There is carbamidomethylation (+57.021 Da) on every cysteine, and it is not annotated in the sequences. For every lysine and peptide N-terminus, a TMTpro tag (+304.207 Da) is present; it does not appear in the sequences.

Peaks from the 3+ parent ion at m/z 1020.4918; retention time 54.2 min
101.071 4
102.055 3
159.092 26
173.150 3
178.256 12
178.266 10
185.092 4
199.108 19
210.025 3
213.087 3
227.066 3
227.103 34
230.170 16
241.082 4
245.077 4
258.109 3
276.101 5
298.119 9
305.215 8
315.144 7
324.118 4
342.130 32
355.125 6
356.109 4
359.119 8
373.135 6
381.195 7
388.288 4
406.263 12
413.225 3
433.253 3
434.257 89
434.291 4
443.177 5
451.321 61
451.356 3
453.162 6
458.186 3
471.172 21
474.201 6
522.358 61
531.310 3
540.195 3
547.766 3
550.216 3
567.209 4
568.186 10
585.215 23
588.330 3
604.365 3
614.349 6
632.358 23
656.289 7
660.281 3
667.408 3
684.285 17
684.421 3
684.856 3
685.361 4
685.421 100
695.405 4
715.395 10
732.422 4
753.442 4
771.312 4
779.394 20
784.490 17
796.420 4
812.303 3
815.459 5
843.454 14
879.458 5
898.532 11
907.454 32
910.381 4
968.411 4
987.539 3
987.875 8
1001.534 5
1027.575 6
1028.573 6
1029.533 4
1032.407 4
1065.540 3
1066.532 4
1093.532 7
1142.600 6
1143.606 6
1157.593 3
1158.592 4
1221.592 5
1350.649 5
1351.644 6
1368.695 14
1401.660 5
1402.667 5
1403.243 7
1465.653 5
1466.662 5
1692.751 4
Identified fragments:
101.071 → imm Q
102.055 → imm E
159.092 → imm W
185.092 → int DP-CO
199.108 → int PT
213.087 → int DP
227.066 → int ED-H2O
227.103 → int PE
245.077 → int ED
258.109 → int QE
276.101 → int M(ox)Q
305.215 → intact tag
315.144 → int QW
324.118 → int EDP-H2O
342.130 → int EDP
355.125 → int QED-H2O
359.119 → int DEN
373.135 → int QED
406.263 → a1+
434.257 → b1+
434.291 → y1-NH3+
451.321 → y1+
458.186 → int DENV
471.172 → int EDPE
474.201 → int PTM(ox)Q
522.358 → y2+
531.310 → b2+
585.215 → int PEDEN
604.365 → a3+
614.349 → b3-H2O+
632.358 → b3+
660.281 → int PTM(ox)QW
667.408 → y3-H2O+
684.285 → int PEDENV
684.856 → y9++
685.361 → y9++ M+1
685.421 → y3+
715.395 → b4-CH4SO+
779.394 → b4+
784.490 → y4+
843.454 → b5-CH4SO+
879.458 → a5+
898.532 → y5+
907.454 → b5+
1027.575 → y6+
1028.573 → y6+ M+1
1029.533 → b6-CH4SO+
1065.540 → a6+
1093.532 → b6+
1142.600 → y7+
1143.606 → y7+ M+1
1157.593 → b7-CH4SO+
1158.592 → b7-CH4SO+ M+1
1221.592 → b7+
1368.695 → y9+
1401.660 → b9-CH4SO+
1402.667 → b9-CH4SO+ M+1
1465.653 → b9+
1466.662 → b9+ M+1
Possible identities: {"EPTM(ox)QWQEDPEPEDENVYAK": "99%"}
Modifications: oxidation on M4 | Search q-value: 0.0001 | Organism: Mus musculus | Stretches of unproven order: E8-D9, P10-E11, P12-E13

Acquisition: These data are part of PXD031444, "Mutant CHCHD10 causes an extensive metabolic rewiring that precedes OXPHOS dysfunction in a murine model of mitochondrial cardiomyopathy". Organism of origin: Mus musculus. Sample conditions: material: heart. Proteins were proteolysed with trypsin. Acquired on Orbitrap Fusion Lumos with HCD.